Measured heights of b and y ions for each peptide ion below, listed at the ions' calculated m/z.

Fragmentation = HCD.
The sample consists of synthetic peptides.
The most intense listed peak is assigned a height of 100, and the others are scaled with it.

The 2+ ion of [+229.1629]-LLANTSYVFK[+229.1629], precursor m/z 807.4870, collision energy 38
[343.254, 100.00] = b1
[376.276, 58.01] = y1
[456.338, 75.98] = b2
[523.344, 62.99] = y2
[527.375, 30.00] = b3
[622.413, 26.00] = y3
[641.418, 30.00] = b4
[742.466, 21.00] = b5
[785.476, 21.00] = y4
[829.498, 32.01] = b6
[872.508, 31.01] = y5
[973.556, 14.00] = y6
[992.561, 20.00] = b7
[1087.599, 26.00] = y7
[1091.630, 16.00] = b8
[1158.636, 24.00] = y8
[1238.698, 11.00] = b9
[1271.720, 25.00] = y9

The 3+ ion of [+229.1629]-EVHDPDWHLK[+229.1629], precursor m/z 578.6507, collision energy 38
[298.174, 11.00] = b3^2+
[313.713, 36.01] = y3^2+
[355.687, 26.00] = b4^2+
[359.213, 24.00] = b1
[376.276, 91.02] = y1
[406.753, 16.00] = y4^2+
[458.281, 25.00] = b2
[461.727, 28.00] = b6^2+
[464.266, 6.00] = y5^2+
[489.360, 100.00] = y2
[512.792, 21.00] = y6^2+
[595.340, 12.00] = b3
[626.419, 36.01] = y3
[710.367, 74.02] = b4
[812.498, 6.00] = y4
[922.447, 23.00] = b6
[1108.526, 2.00] = b7

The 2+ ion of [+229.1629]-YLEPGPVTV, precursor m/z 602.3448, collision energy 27
[118.086, 3.00] = y1
[219.134, 71.00] = y2
[393.234, 2.00] = b1
[415.255, 9.00] = y4
[506.318, 11.00] = b2
[569.329, 27.00] = y6
[635.360, 100.00] = b3
[732.413, 4.00] = b4
[789.434, 66.02] = b5
[985.556, 54.98] = b7
[1086.603, 2.00] = b8

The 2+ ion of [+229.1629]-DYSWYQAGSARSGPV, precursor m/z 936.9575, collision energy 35
[215.139, 42.99] = y2
[272.160, 8.00] = y3
[345.197, 100.00] = b1
[359.193, 4.00] = y4
[508.260, 38.99] = b2
[515.294, 9.00] = y5
[586.331, 10.00] = y6
[595.292, 64.01] = b3
[673.363, 8.00] = y7
[730.384, 24.00] = y8
[757.865, 22.00] = b11^2+
[781.372, 46.00] = b4
[801.421, 38.99] = y9
[829.892, 9.00] = b13^2+
[878.418, 5.00] = b14^2+
[929.480, 31.01] = y10
[944.435, 32.01] = b5
[1072.494, 27.00] = b6
[1092.543, 36.01] = y11
[1143.531, 15.00] = b7
[1200.552, 8.00] = b8
[1278.623, 20.00] = y12
[1365.655, 25.00] = y13
[1528.718, 28.00] = y14

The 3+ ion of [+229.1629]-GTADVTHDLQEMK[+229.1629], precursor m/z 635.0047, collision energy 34
[376.276, 18.01] = y1
[456.243, 11.00] = b7^2+
[459.276, 2.00] = b3
[507.316, 27.00] = y2
[513.756, 100.00] = b8^2+
[565.297, 11.00] = y7^2+
[570.298, 20.00] = b9^2+
[574.303, 36.01] = b4
[615.821, 3.00] = y8^2+
[634.328, 12.00] = b10^2+
[636.359, 33.01] = y3
[665.355, 2.00] = y9^2+
[673.372, 18.99] = b5
[698.849, 8.00] = b11^2+
[722.869, 2.00] = y10^2+
[764.417, 29.00] = y4
[774.419, 34.01] = b6
[877.501, 18.01] = y5
[911.478, 2.00] = b7
[992.528, 17.00] = y6
[1026.505, 2.00] = b8
[1129.587, 2.00] = y7

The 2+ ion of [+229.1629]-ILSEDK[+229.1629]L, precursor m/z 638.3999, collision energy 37
[343.254, 98.00] = b1
[456.338, 36.01] = b2
[489.360, 100.00] = y2
[543.370, 13.00] = b3
[572.853, 16.00] = b6^2+
[604.387, 22.00] = y3
[672.413, 15.00] = b4
[733.429, 14.00] = y4
[787.440, 62.99] = b5
[820.461, 45.00] = y5
[933.545, 68.99] = y6

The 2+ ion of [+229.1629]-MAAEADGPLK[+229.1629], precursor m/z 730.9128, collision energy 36
[361.211, 21.00] = b1
[376.276, 23.00] = y1
[432.248, 21.00] = b2
[489.360, 2.00] = y2
[503.285, 17.00] = b3
[586.413, 14.00] = y3
[632.328, 25.00] = b4
[643.434, 100.00] = y4
[703.365, 12.00] = b5
[758.461, 12.00] = y5
[818.392, 77.00] = b6
[829.498, 14.00] = y6
[875.413, 16.00] = b7
[958.541, 10.00] = y7
[972.466, 3.00] = b8
[1029.578, 12.00] = y8
[1085.550, 8.00] = b9
[1100.615, 18.01] = y9

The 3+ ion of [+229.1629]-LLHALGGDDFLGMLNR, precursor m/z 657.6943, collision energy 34
[175.119, 5.00] = y1
[289.162, 3.00] = y2
[297.202, 100.00] = b3^2+
[332.721, 64.99] = b4^2+
[343.254, 6.00] = b1
[389.263, 12.00] = b5^2+
[402.246, 4.00] = y3
[417.774, 9.00] = b6^2+
[446.284, 5.00] = b7^2+
[456.338, 34.01] = b2
[503.798, 13.00] = b8^2+
[533.286, 4.00] = y4
[561.311, 52.00] = b9^2+
[590.308, 41.99] = y5
[593.397, 22.00] = b3
[634.845, 12.00] = b10^2+
[664.434, 14.00] = b4
[691.388, 4.00] = b11^2+
[703.392, 18.01] = y6
[719.898, 5.00] = b12^2+
[777.518, 3.00] = b5
[850.460, 16.00] = y7
[965.487, 15.00] = y8
[1080.514, 5.00] = y9
[1121.615, 4.00] = b9
[1137.536, 9.00] = y10
[1194.557, 37.01] = y11
[1307.641, 10.00] = y12

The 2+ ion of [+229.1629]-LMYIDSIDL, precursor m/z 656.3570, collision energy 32
[132.102, 14.00] = y1
[247.129, 64.01] = y2
[474.295, 28.00] = b2
[637.358, 87.99] = b3
[750.442, 50.00] = b4
[865.469, 75.00] = b5
[952.501, 100.00] = b6
[1065.585, 16.00] = b7
[1180.612, 13.00] = b8